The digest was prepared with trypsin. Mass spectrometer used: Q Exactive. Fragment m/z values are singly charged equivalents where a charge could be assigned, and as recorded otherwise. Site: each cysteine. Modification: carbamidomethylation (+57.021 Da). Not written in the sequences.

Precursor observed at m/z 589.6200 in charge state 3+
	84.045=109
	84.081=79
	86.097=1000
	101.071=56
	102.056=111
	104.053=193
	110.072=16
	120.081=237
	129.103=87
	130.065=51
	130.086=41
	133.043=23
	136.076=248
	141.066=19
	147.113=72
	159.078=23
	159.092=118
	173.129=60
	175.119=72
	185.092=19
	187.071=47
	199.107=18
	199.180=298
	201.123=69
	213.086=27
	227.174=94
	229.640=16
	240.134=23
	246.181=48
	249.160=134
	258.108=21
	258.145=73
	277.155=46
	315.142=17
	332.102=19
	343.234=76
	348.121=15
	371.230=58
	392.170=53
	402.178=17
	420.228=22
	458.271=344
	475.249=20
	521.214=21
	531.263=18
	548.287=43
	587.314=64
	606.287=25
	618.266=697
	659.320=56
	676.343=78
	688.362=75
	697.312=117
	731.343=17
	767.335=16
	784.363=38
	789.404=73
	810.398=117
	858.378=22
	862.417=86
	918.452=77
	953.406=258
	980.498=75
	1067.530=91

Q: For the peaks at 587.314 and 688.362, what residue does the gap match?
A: The gap equals 101.048 and corresponds to threonine (T), which has a residue mass of 101.048.

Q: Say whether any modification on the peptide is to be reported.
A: No.

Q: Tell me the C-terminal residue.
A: Arginine, symbol R.

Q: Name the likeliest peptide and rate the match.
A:
- YLGNCLQETTEPSVR (99%)

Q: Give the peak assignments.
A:
| m/z | ion |
|---|---|
| 84.045 | immonium E-H2O |
| 86.097 | immonium L/I |
| 101.071 | immonium Q |
| 102.056 | immonium E |
| 133.043 | immonium C(cam) |
| 136.076 | immonium Y |
| 175.119 | y1 |
| 229.640 | y4²⁺ |
| 249.160 | a2 |
| 277.155 | b2 |
| 332.102 | internal GNC |
| 402.178 | internal CLQ |
| 458.271 | y4 |
| 587.314 | y5 |
| 688.362 | y6 |
| 789.404 | y7 |
| 918.452 | y8 |

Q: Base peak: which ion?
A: For m/z 86.097, the assignment is immonium L/I: the immonium ion of leucine or isoleucine.

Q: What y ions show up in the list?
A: y1, y4, y5, y6, y7 and y8.

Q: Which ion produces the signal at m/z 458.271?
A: m/z 458.271 is due to y4, that is, the last 4 residues (PSVR), charge 1+.

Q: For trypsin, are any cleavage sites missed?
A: Missed cleavages: none.